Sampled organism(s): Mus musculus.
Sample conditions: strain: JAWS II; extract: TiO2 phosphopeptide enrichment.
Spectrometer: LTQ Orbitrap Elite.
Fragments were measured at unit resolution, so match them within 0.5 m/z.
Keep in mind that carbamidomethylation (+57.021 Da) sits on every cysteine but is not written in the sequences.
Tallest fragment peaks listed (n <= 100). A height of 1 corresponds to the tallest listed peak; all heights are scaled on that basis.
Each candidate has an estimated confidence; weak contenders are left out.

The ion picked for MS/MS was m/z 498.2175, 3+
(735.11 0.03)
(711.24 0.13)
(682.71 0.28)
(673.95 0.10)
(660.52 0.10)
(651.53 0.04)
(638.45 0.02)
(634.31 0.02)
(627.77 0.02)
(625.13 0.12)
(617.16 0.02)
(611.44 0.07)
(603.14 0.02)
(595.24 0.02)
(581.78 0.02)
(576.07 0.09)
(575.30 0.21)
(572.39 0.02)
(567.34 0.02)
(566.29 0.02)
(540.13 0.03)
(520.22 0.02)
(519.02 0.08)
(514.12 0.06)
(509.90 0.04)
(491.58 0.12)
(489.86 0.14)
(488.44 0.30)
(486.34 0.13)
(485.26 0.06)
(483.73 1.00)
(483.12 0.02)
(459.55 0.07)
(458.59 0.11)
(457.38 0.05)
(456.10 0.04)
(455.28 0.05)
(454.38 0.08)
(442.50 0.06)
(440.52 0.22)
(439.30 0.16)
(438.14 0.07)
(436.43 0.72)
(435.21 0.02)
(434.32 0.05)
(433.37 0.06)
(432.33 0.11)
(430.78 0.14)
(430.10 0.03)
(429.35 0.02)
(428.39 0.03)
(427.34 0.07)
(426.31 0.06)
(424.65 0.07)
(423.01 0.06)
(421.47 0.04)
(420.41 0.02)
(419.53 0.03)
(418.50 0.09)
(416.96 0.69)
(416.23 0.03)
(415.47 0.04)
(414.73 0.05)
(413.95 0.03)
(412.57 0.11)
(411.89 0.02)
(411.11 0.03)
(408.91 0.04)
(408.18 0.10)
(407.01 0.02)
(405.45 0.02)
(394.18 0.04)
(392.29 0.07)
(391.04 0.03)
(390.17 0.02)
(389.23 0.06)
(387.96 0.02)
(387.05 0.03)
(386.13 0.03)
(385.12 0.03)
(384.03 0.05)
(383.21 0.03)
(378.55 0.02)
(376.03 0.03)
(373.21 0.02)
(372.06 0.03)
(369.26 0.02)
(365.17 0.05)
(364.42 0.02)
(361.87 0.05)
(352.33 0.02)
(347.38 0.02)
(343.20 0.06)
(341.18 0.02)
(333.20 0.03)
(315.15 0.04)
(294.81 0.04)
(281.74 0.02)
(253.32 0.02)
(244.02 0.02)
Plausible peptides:
1) EDDGKGY[+79.9663]FSAVPK: 0.75
2) EDDGKGYFS[+79.9663]AVPK: 0.10
Organism: Mus musculus
Fragment matches, taking the likeliest candidate: 343.20 y3; 416.96 b4 or y11³⁺; 625.13 y11²⁺ or b11²⁺; 673.95 b12²⁺; 682.71 y12²⁺